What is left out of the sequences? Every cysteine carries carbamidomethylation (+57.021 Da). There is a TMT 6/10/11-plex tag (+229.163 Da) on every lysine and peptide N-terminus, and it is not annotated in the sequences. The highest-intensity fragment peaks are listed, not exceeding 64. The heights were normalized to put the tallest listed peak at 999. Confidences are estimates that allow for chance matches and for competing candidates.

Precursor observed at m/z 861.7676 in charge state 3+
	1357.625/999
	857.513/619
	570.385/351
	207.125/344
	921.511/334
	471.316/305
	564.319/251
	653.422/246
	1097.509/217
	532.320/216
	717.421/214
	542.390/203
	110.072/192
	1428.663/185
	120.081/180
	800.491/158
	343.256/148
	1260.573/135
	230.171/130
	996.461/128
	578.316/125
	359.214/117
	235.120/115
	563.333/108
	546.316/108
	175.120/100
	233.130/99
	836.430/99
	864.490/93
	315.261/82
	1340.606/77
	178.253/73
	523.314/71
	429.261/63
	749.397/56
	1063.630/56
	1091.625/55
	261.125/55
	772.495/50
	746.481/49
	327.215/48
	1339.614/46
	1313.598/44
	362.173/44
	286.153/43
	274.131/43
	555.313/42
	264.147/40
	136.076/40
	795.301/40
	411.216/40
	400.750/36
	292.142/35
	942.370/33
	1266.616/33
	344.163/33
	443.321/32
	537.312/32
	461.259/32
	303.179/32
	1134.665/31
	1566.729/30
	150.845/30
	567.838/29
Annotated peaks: y1 +R = 175.120; y2 +Q = 303.179; y4 +FL = 563.333; y6 +GE = 749.397; y7 +S = 836.430; y8 +C = 996.461; y9 +T = 1097.509; y10 +Y = 1260.573; y11 +P = 1357.625; y12 +A = 1428.663; b1 +I = 343.256; b2 +Q = 471.316; b3 +V = 570.385; b4 +M(+15.99) = 717.421; b5 +F = 864.490; b6 +G = 921.511; b8++ +PH = 578.316; y2-NH3 = 286.153; y11-H2O = 1339.614; y11-NH3 = 1340.606; b4-CH4SO = 653.422; b5-CH4SO = 800.491; b6-CH4SO = 857.513; b8-CH4SO = 1091.625; a1 = 315.261; a2 = 443.321; a3 = 542.390; internal-PH-CO = 207.125; internal-PY-CO = 233.130; internal-PH = 235.120; internal-PY = 261.125; internal-GPH = 292.142; internal-PYT-H2O = 344.163; internal-PYT = 362.173; imm. H = 110.072; imm. F = 120.081; imm. Y = 136.076; whole tag = 230.171
Likeliest peptide: IQVM(+15.99)FGPHAPYTCSGEFLQR (secure, 99%)
Modified residues: oxidation on M4 | Formula: C113[13C]4H176N29[15N]O32S2 | Calculated monoisotopic mass: 2582.2613 Da | Intensity explained: 80% | Taxon: Desulfitobacterium hafniense | Order taken from the database: P7-H8, G15-E16, F17-L18

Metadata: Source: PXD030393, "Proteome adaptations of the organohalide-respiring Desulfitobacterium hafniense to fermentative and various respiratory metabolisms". organism=Desulfitobacterium hafniense DCB-2. The peptides result from digestion with trypsin. Fragmentation by HCD; spectra measured on Orbitrap Fusion Lumos.